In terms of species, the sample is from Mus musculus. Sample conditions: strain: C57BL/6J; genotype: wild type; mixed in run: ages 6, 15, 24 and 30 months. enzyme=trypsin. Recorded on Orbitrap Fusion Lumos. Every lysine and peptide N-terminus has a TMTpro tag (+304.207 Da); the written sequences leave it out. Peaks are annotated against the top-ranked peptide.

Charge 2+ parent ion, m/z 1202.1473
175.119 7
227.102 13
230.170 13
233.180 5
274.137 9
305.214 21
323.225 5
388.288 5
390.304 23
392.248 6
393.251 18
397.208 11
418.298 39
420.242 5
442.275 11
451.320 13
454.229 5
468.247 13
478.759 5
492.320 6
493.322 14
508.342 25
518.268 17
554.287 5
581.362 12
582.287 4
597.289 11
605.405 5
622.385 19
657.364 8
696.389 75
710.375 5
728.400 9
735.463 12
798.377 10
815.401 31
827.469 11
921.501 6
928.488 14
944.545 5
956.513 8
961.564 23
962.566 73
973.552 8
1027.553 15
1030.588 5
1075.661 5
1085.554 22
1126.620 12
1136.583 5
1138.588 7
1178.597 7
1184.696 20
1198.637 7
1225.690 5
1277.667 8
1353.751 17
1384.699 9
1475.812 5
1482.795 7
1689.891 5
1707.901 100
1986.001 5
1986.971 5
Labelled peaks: y1 at 175.119; y4 at 518.268; y7 at 815.401; y8 at 928.488; y9 at 1027.553; y10 at 1126.620; y11 at 1225.690; y13 at 1353.751; y14 at 1482.795; y16 at 1707.901; y18 at 1986.001; b1 at 418.298; b2 at 581.362; b3 at 696.389; b5 at 921.501; b8 at 1178.597; b9 at 1277.667; b11 at 1475.812; y7-NH3 at 798.377; y16-H2O at 1689.891; a1 at 390.304; internal-PQEGAV at 582.287; intact tag at 305.214
What it could be: {"IYDPQEGAVVVLPAESQQR": 0.99}
Modified residues: only the fixed ones | Formula: C100[13C]7H172N26[15N]2O34 | Explained intensity: 49% | Backbone bonds with an ion: 12 of 18 | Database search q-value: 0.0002 | Measured neutral mass: 2402.280 Da | Residues the ladder does not order: P4-Q5, G7-A8, P13-E15, S16-Q18